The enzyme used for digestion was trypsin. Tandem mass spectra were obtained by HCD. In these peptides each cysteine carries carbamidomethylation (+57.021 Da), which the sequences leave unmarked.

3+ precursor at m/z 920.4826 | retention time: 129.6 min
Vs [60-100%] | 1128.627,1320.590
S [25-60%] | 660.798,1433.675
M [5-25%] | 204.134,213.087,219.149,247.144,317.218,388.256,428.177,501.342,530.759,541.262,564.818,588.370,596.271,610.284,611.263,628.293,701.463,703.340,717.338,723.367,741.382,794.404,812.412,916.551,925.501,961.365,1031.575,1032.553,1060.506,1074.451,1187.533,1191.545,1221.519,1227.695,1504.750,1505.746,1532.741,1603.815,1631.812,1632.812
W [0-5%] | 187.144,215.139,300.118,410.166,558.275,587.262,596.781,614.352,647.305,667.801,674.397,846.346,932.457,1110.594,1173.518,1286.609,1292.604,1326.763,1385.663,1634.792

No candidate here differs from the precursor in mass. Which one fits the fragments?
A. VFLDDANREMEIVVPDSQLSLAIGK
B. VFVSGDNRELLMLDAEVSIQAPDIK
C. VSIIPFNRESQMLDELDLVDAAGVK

A, peptide VFLDDANREMEIVVPDSQLSLAIGK. b and y ions matched: 24 for A, 1 for B and 0 for C.

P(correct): 99%
Marked peaks: y(2) +GK = 204.13, y(3) +I = 317.22, y(4) +A = 388.26, y(5) +L = 501.34, y(6) +S = 588.37, y(7) +L = 701.46, y(9) +SQ = 916.55, y(10) +D = 1031.58, y(11) +P = 1128.63, y(11)^2+ = 564.82, y(12) +V = 1227.70, y(12)^2+ = 614.35, y(13) +V = 1326.76, b(2) +VF = 247.14, b(9) = 1060.51, b(9)^2+ = 530.76, b(10) +M = 1191.55, b(10)^2+ = 596.27, b(11) +E = 1320.59, b(11)^2+ = 660.80, b(12) +I = 1433.68, b(12)^2+ = 717.34, b(13) +V = 1532.74, b(14) +V = 1631.81, a(2) = 219.15, a(13) = 1504.75, a(14) = 1603.82, int. PD = 213.09, int. PDS = 300.12, int. PDSQ = 428.18, int. PDSQL = 541.26, int. PDSQLS = 628.29, a(13) iso1 = 1505.75, b(14) iso1 = 1632.81